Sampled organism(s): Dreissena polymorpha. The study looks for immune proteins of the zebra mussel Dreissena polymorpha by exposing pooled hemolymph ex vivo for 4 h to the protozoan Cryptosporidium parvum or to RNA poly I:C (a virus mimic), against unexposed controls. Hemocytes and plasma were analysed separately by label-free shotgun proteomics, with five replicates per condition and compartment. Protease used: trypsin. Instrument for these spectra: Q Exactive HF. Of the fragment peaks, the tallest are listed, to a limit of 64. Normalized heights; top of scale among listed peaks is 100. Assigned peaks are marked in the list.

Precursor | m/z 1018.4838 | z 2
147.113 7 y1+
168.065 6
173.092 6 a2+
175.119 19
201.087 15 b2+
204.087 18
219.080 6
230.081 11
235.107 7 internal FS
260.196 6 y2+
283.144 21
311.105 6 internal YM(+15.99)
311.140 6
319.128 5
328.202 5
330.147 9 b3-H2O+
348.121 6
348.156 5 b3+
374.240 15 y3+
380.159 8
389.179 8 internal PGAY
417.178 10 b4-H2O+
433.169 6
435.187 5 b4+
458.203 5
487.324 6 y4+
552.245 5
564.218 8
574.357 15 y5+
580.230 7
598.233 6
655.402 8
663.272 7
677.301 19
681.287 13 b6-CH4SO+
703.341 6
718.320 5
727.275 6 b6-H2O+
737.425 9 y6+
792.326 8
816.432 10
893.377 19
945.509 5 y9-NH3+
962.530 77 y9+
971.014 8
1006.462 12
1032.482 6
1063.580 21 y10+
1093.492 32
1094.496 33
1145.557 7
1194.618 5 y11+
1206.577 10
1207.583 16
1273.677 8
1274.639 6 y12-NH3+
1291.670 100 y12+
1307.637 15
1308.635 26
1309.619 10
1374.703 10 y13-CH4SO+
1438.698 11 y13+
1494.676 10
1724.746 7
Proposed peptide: AEFSYM(+15.99)PMTPGAYSINIK
Estimated confidence: near certain, 99%
PTMs: oxidation on M6 | Elemental formula: C92H138N20O28S2 | Theoretical neutral mass: 2034.9431 Da | Matched intensity: 47% | Cleavages seen: 14 of 17 | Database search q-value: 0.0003 | Species: Dreissena polymorpha | Precursor neutral mass: 2034.953 Da | Order taken from the database: A1-E2, P10-A12